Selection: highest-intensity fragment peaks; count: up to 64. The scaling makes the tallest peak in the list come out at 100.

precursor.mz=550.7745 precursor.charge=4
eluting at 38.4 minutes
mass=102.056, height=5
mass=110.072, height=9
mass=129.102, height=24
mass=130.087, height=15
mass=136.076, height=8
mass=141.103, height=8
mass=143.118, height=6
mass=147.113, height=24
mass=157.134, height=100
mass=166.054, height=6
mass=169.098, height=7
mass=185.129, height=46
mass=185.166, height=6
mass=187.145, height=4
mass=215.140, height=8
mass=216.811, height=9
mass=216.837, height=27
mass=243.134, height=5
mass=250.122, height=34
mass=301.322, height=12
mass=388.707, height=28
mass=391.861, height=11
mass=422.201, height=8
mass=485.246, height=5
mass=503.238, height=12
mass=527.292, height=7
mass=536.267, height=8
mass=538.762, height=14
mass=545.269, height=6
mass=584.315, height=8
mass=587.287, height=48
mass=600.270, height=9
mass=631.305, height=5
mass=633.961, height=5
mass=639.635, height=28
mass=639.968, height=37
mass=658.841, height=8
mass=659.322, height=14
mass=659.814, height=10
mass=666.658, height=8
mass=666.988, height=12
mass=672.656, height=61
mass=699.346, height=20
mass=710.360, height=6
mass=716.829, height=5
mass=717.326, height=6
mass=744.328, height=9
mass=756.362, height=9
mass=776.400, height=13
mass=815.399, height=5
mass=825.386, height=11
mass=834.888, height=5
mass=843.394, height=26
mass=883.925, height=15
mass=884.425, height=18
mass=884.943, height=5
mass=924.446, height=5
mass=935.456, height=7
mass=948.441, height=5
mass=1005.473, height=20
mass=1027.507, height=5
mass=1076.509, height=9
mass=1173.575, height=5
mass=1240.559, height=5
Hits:
  ALVARQEN(deam)GSPAGGDARGLECK: 0.95
Modifications: deamidation on N8; Chemical formula: C89H150N30O33S; Precursor error: -0.6 ppm; Cleavages seen: 11 of 21; Protein match: Acyl-CoA:lysophosphatidylglycerol acyltransferase 1 (Lpgat1, Q91YX5); Taxon: Mus musculus; Stretches of unproven order: A4-E7, G9-S10, G13-D15, A16-E20
Ion assignments: a2 at 157.13; y20+++ at 672.66; y12++ at 587.29; b2 at 185.13; y19+++ iso1 at 639.97; y2 at 250.12; y19+++ at 639.64; y7++ at 388.71; y1 at 147.11; y1-H2O at 129.10; y10 at 1005.47; y1-NH3 at 130.09; y14++ at 659.32; y11++ at 538.76; y7 at 776.40; y10++ at 503.24; y12+++ at 391.86; y11 at 1076.51; int(PA-CO) at 141.10; int(LE-CO) at 215.14; int(PA) at 169.10; y15++ iso1 at 717.33; y21+++ at 710.36; immonium E at 102.06; int(LE) at 243.13; b10 at 1027.51; y12 at 1173.58; y15++ at 716.83; int(ARQE) at 485.25

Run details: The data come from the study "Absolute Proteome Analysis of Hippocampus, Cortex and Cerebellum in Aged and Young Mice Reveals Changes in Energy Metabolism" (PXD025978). Taxonomy: Mus musculus. Sample conditions: strain: C57BL/10J; extract: SDS lysate, MED FASP LysC and trypsin digest. Protease used: trypsin. Instrument: Q Exactive HF; fragmentation: HCD.